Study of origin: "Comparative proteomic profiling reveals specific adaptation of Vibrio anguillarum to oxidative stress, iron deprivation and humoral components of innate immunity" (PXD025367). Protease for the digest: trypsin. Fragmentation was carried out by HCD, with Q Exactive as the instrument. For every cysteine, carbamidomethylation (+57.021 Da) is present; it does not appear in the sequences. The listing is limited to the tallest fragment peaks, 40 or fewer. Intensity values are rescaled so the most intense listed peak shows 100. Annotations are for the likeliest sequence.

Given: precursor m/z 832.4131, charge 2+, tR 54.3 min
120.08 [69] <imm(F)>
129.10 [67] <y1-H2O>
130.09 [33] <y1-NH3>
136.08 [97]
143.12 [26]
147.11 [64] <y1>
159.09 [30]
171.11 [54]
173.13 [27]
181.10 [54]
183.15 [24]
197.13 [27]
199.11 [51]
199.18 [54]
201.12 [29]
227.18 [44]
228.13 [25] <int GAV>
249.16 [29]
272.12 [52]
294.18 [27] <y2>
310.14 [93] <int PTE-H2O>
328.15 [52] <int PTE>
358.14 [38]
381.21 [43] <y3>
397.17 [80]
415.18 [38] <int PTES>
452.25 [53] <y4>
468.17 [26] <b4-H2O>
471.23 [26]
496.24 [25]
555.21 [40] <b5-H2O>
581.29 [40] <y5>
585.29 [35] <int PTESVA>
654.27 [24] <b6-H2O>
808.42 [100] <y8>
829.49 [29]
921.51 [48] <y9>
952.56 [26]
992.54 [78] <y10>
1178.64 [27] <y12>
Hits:
#1 [Carbamyl]-DPTESVAIGAVEASFK (prob. 0.75)
#2 something unlisted (prob. 0.25)
Measured neutral mass: 1662.812 Da